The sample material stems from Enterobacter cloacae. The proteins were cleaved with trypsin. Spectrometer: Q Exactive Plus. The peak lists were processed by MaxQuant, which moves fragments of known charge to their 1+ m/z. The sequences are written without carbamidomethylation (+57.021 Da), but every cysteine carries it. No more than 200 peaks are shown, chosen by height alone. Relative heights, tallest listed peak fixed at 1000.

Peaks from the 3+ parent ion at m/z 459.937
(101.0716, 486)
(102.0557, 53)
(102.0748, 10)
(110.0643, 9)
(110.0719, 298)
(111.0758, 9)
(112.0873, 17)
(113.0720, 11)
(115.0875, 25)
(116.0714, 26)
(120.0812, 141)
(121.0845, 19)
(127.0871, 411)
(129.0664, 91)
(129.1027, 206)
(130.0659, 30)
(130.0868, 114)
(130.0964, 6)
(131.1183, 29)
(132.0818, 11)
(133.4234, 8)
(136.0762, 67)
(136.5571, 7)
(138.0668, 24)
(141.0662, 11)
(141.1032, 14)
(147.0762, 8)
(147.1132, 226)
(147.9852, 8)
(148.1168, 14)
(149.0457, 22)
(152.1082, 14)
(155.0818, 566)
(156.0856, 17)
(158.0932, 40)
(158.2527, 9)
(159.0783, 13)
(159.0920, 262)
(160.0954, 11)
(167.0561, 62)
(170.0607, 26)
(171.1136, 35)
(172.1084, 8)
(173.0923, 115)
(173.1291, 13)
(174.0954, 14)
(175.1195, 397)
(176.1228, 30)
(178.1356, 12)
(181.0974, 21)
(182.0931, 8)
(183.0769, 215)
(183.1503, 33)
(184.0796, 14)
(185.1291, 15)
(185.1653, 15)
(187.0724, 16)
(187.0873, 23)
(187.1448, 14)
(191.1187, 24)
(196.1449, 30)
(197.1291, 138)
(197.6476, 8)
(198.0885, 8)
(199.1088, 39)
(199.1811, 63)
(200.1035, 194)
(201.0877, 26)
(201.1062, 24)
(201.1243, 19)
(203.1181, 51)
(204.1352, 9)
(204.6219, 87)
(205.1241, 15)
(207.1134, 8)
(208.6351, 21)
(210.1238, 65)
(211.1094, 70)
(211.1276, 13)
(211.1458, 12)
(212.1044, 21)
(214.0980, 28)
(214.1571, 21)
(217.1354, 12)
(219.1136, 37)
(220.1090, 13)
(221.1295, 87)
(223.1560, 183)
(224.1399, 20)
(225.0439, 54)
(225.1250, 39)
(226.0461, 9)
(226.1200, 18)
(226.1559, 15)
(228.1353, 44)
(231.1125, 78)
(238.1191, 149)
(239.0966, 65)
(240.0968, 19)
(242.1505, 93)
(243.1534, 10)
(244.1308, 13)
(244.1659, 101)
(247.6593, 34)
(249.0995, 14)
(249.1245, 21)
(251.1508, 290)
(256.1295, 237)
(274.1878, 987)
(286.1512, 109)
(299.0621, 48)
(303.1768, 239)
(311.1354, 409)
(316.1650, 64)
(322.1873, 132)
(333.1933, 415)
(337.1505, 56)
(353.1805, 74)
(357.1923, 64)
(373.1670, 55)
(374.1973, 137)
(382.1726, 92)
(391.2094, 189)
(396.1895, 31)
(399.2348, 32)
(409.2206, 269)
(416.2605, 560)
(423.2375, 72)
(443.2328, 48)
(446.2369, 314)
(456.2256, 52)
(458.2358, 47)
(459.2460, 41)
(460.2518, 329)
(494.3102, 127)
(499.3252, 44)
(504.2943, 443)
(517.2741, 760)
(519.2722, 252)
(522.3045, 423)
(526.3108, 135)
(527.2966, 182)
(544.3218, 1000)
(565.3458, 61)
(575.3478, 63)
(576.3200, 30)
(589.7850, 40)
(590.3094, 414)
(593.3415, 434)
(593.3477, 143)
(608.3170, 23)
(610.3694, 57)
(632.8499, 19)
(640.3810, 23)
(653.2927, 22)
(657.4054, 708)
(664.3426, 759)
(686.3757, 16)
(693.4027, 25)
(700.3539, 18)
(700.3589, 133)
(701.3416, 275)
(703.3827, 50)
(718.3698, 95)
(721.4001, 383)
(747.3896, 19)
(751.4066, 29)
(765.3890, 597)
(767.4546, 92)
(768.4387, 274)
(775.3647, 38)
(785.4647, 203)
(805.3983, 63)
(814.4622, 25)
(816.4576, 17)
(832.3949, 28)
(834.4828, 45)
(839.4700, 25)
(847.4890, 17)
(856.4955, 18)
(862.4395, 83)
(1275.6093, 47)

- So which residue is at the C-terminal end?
  Arginine (R).

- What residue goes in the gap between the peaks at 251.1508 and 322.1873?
  The gap is 71.0365, which matches alanine (A), residue mass 71.0371.

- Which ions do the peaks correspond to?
  y1: 175.1195
y2: 303.1768
y3: 416.2605
y3^2+: 208.6351
y4: 544.3218
y5: 657.4054
y6: 785.4647
y7: 856.4955
b2: 251.1508
b3: 322.1873
b4: 409.2206
b5: 522.3045
b6: 593.3415
b7: 721.4001
b8: 834.4828
y1-NH3: 158.0932
y2-NH3: 286.1512
y3-NH3: 399.2348
y4-H2O: 526.3108
y4-NH3: 527.2966
y5-NH3: 640.3810
y6-NH3: 768.4387
y7-NH3: 839.4700
b4-H2O: 391.2094
b5-H2O: 504.2943
a2: 223.1560
a5: 494.3102
a6: 565.3458
a7: 693.4027
immonium Q: 101.0716
immonium H: 110.0719
immonium R-NH3: 112.0873
immonium Q M+1: 102.0748
immonium H M+1: 111.0758
y1 M+1: 176.1228

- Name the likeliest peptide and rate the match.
  1. HIASIAQIQLQR	0.99